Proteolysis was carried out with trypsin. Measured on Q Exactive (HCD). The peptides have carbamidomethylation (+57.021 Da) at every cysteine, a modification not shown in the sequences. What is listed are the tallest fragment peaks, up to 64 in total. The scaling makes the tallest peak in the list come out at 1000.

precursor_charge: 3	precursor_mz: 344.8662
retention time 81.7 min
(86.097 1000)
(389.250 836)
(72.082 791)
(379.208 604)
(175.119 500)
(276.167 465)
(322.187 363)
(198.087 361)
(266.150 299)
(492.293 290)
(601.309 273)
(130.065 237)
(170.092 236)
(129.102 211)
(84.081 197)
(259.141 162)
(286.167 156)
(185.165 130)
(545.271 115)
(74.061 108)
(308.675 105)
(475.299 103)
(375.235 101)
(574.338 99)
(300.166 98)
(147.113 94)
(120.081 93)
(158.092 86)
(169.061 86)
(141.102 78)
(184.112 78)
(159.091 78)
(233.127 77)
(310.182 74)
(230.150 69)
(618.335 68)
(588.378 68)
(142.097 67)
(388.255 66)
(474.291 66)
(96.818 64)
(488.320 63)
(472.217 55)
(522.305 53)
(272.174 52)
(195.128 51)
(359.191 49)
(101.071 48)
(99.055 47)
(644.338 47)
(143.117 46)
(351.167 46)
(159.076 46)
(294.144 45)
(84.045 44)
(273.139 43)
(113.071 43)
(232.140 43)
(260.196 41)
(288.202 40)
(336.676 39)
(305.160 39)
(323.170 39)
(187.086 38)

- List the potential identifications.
  TKEWVITR (confident)

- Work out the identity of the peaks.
  Imm-V = 72.082 | a1 = 74.061 | Imm-E-H2O = 84.045 | Imm-K-NH3 = 84.081 | Imm-L/I = 86.097 | y1-NH3 = 158.092 | Imm-W = 159.091 | y1 = 175.119 | y3++ = 195.128 | b2 = 230.150 | y2-NH3 = 259.141 | b4++ = 273.139 | y2 = 276.167 | b3 = 359.191 | y3 = 389.250 | y4 = 488.320 | b4 = 545.271 | b5 = 644.338

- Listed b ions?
  b2, b3, b4 and b5.